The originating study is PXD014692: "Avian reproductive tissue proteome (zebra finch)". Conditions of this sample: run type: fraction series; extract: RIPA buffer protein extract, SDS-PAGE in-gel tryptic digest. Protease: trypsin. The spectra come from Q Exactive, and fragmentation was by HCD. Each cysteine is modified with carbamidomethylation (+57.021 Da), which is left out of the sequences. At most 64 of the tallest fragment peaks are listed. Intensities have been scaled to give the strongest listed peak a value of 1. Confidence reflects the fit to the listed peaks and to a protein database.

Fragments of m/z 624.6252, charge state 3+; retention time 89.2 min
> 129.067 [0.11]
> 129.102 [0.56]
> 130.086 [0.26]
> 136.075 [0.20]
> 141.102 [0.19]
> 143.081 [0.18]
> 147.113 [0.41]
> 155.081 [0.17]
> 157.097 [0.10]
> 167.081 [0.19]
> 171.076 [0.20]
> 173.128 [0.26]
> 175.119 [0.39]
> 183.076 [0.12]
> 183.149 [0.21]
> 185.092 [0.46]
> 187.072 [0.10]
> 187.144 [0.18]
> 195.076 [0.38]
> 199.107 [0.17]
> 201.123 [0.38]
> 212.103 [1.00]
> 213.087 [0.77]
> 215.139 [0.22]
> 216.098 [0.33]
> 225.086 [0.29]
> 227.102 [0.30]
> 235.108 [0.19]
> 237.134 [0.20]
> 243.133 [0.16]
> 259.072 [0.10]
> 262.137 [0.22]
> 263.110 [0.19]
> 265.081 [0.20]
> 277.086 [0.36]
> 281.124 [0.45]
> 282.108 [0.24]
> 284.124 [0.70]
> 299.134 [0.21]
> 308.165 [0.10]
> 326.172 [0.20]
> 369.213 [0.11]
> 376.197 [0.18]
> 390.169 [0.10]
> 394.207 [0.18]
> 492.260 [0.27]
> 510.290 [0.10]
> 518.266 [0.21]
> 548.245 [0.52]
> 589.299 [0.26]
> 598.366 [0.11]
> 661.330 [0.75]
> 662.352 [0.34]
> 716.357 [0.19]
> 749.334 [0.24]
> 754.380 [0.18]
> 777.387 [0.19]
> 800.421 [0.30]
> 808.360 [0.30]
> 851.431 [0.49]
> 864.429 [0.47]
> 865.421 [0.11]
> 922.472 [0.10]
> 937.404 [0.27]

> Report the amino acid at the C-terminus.
R, arginine.

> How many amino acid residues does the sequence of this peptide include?
16 residues long.

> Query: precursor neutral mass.
Take the m/z, subtract 1.00728, multiply what remains by 3, and you get 1870.854 Da.

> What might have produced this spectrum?
1. RFDEIM(ox)EASDGIM(ox)VAR: firm

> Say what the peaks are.
175.119 -> y1, 492.260 -> y4, 662.352 -> y6, 777.387 -> y7, 864.429 -> y8, 548.245 -> b4, 661.330 -> b5, 808.360 -> b6, 937.404 -> b7, 598.366 -> y6-CH4SO, 800.421 -> y8-CH4SO

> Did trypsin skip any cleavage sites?
Cleavage was missed after R1, for a total of 1.

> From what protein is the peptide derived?
Pyruvate kinase (PKM, A0A674HRJ9), residues 323 to 338.